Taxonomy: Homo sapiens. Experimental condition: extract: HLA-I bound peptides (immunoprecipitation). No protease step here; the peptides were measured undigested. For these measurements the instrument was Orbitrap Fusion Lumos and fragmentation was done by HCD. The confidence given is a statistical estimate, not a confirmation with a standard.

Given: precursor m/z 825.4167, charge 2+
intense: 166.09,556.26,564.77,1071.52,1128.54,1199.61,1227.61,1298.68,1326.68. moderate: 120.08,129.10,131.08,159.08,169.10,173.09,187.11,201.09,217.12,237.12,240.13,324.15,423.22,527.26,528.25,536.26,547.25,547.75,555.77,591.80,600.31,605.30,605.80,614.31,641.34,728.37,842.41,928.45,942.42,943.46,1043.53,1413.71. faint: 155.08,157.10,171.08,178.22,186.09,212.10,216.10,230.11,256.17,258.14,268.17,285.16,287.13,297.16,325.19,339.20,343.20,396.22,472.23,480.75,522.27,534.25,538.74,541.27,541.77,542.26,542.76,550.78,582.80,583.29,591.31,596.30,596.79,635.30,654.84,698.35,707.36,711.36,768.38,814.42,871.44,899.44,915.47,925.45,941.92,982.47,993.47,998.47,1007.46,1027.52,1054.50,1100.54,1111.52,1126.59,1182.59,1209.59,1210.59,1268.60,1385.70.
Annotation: 120.08 Imm-F, 129.10 internal GV-CO, 131.08 internal SA-CO, 157.10 internal GV, 159.08 internal SA, 166.09 y1, 169.10 internal VS-H2O, 173.09 a2, 186.09 internal QG, 187.11 internal VS, 201.09 b2, 212.10 internal TQ-H2O, 216.10 internal NT, 230.11 internal TQ, 237.12 y2, 240.13 internal VSA-H2O, 256.17 internal GVV, 258.14 internal VSA, 285.16 internal QGV, 287.13 a3, 324.15 y3, 343.20 internal GVVS, 423.22 y4, 472.23 b9^2, 527.26 b10-H2O^2, 528.25 b5, 536.26 b10^2, 555.77 b11-H2O^2, 556.26 b11-NH3^2, 564.77 b11^2, 605.30 b12-H2O^2, 605.80 b12-NH3^2, 614.31 b12^2, 641.34 b6, 654.84 b13-H2O^2, 698.35 b14-H2O^2, 728.37 b7, 814.42 a8, 842.41 b8, 915.47 a9, 925.45 b9-H2O, 943.46 b9, 1043.53 a10, 1071.52 b10, 1100.54 a11, 1111.52 b11-NH3, 1128.54 b11, 1199.61 a12, 1209.59 b12-H2O, 1210.59 b12-NH3, 1227.61 b12, 1298.68 a13, 1326.68 b13, 1413.71 b14
Putative peptide: AENGRLSNTQGVVSAF
P(correct): 99%
Formula: C69H112N22O25
Monoisotopic mass: 1648.8169 Da
Bonds covered: 12 of 15
Source protein: ATP synthase peripheral stalk subunit OSCP, mitochondrial (ATP5PO, P48047)
Taxon: Homo sapiens
Observed mass: 1648.819 Da
Order taken from the database: A1-E2, N3-R5